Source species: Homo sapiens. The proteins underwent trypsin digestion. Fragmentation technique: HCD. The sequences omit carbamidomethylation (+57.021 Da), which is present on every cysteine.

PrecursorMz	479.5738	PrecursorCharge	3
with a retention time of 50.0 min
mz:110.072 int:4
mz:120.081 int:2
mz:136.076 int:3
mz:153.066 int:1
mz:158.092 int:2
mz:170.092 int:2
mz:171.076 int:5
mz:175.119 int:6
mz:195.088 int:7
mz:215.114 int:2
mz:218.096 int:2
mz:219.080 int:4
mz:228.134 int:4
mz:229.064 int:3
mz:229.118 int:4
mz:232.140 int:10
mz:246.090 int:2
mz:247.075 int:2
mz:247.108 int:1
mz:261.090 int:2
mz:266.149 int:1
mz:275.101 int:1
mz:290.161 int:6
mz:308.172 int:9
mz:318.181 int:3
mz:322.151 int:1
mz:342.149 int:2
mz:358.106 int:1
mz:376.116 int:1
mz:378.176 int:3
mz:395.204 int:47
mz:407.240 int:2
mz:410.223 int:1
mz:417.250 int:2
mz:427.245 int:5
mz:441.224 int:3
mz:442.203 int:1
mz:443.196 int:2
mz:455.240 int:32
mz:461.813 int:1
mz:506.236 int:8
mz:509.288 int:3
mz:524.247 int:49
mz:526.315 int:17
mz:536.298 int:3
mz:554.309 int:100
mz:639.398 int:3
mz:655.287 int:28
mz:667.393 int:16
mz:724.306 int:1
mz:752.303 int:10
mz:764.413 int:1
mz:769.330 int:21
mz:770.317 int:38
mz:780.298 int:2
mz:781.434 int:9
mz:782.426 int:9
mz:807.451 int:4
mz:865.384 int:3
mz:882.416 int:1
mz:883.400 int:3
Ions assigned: 175.12 is y1 +R, 232.14 is y2 +G, 395.20 is y3 +Y, 524.25 is y4 +E, 655.29 is y5 +M, 769.33 is y6 +N, 882.42 is y7 +I, 195.09 is b2 +HG, 308.17 is b3 +L, 455.24 is b4 +F, 554.31 is b5 +V, 667.39 is b6 +I, 781.43 is b7 +N, 158.09 is y1-NH3, 215.11 is y2-NH3, 378.18 is y3-NH3, 506.24 is y4-H2O, 752.30 is y6-NH3, 865.38 is y7-NH3, 290.16 is b3-H2O, 536.30 is b5-H2O, 764.41 is b7-NH3, 427.25 is a4, 526.32 is a5, 639.40 is a6, 218.10 is internal-NM-CO, 228.13 is internal-IN, 246.09 is internal-NM, 261.09 is internal-ME, 318.18 is internal-GLF, 417.25 is internal-GLFV, 110.07 is Imm-H, 120.08 is Imm-F, 136.08 is Imm-Y
First choice: HGLFVINMEYGR with an M+1 precursor (more likely than not); or HGLFVIN(deam)MEYGR (less likely)
The 1 Da shift has two readings: isotope or deamidation.
Source protein: FAD-dependent oxidoreductase domain-containing protein 2 (FOXRED2, Q8IWF2)
Protein's organism: Homo sapiens
Observed mass: 1435.700 Da (M+1 peak)